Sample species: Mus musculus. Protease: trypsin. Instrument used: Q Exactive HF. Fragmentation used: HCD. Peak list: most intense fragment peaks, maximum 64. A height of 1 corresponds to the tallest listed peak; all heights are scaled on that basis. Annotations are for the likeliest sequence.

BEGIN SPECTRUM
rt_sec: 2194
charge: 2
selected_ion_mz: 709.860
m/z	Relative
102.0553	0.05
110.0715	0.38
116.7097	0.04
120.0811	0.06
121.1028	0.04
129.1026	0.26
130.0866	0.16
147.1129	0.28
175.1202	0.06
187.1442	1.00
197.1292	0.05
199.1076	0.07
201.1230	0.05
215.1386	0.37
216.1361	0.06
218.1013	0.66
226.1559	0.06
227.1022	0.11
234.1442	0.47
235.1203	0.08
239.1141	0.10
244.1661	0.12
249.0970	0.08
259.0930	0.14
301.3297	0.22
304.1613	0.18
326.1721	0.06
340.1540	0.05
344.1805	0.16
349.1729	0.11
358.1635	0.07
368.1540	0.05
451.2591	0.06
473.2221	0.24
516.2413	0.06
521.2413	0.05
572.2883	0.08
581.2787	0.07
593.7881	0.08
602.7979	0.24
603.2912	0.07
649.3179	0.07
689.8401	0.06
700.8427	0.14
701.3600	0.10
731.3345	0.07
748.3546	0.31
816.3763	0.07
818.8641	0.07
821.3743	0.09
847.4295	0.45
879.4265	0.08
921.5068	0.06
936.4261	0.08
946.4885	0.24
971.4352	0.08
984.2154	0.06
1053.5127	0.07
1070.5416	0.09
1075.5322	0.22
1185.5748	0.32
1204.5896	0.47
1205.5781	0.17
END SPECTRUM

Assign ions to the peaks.
102.0553 is imm(E), 129.1026 is y1-H2O, 130.0866 is y1-NH3, 147.1129 is y1, 187.1442 is a2, 197.1292 is b2-H2O, 215.1386 is b2, 216.1361 is y2-H2O, 234.1442 is y2, 259.0930 is int. EE, 326.1721 is b3-H2O, 344.1805 is b3, 349.1729 is y3, 473.2221 is b4, 572.2883 is b5, 593.7881 is y11-H2O++, 602.7979 is y11++, 700.8427 is precursor-H2O++, 731.3345 is y7-NH3, 748.3546 is y7, 847.4295 is y8, 946.4885 is y9, 1053.5127 is b10-NH3, 1070.5416 is b10, 1075.5322 is y10, 1185.5748 is b11, 1204.5896 is y11

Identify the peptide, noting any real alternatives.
{"TIEEVVGRAN[Deamidated]DSK": "high, 95%"}

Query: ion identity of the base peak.
The signal at m/z 187.1442 corresponds to a2, namely the first 2 residues (TI), charge 1+, minus CO.